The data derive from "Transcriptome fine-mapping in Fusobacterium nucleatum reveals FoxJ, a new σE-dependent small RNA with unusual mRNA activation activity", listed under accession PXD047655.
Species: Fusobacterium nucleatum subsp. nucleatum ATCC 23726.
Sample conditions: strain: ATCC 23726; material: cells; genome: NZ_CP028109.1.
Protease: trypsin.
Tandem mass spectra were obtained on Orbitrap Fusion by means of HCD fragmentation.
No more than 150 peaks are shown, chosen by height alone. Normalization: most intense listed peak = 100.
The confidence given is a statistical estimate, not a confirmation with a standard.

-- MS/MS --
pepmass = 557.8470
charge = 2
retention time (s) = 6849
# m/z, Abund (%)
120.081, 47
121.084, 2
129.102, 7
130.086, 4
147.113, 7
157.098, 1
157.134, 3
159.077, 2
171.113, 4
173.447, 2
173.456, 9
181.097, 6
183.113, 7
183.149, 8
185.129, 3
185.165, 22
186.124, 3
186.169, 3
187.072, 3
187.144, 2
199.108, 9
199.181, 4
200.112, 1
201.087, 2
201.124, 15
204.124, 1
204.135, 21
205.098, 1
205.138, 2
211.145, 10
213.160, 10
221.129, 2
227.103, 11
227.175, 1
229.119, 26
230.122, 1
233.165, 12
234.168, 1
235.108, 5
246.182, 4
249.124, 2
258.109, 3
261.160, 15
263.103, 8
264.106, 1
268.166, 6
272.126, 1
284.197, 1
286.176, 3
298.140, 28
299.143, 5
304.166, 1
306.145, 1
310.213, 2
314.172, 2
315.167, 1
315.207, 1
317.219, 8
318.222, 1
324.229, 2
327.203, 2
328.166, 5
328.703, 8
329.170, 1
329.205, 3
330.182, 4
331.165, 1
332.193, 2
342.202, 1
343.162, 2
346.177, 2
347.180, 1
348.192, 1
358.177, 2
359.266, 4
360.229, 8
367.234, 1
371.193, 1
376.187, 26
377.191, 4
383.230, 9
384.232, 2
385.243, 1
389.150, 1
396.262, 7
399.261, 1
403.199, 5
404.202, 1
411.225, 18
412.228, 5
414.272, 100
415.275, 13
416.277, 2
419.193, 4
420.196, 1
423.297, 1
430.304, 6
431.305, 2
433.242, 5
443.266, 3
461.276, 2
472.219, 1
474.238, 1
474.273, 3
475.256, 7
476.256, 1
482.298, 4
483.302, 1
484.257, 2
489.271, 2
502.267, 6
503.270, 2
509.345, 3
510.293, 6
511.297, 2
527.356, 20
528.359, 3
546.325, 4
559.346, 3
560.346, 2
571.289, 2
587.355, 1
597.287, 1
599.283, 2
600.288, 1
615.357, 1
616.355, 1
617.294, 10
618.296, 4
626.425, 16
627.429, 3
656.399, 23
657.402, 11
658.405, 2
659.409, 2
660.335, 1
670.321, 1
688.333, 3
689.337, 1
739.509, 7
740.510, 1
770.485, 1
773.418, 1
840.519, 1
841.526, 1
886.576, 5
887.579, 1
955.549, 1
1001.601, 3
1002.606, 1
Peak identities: 120.081 -> immonium F; 121.084 -> immonium F isotope; 129.102 -> y1-H2O; 130.086 -> y1-NH3; 147.113 -> y1; 171.113 -> int LG; 183.149 -> int IP-CO; 185.165 -> int LV-CO; 186.124 -> y2-H2O; 186.169 -> int LV-CO isotope; 201.124 -> a2; 204.135 -> y2; 205.138 -> y2 isotope; 211.145 -> int IP; 213.160 -> int LV; 229.119 -> b2; 230.122 -> b2 isotope; 233.165 -> int FL-CO; 234.168 -> int FL-CO isotope; 235.108 -> int DF-CO; 261.160 -> int FL; 263.103 -> int DF; 264.106 -> int DF isotope; 268.166 -> int PLG; 310.213 -> int VIP; 317.219 -> y3; 318.222 -> y3 isotope; 324.229 -> int IPL; 348.192 -> a3; 358.177 -> b3-H2O; 360.229 -> int FLV; 376.187 -> b3; 377.191 -> b3 isotope; 396.262 -> y4-H2O; 414.272 -> y4; 415.275 -> y4 isotope; 416.277 -> y4 2nd isotope; 423.297 -> int LVIP; 461.276 -> a4; 475.256 -> int DFLV; 476.256 -> int DFLV isotope; 489.271 -> b4; 527.356 -> y5; 528.359 -> y5 isotope; 626.425 -> y6; 627.429 -> y6 isotope; 739.509 -> y7; 740.510 -> y7 isotope; 886.576 -> y8; 887.579 -> y8 isotope; 1001.601 -> y9; 1002.606 -> y9 isotope
Match: IDFLVIPLGK
Certainty: firm, 99%
Could also be: n/a
Modified residues: none | Calculated monoisotopic mass: 1113.6798 Da | Explained intensity: 59% | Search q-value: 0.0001 | Protein's organism: Fusobacterium nucleatum | Measured neutral mass: 1113.679 Da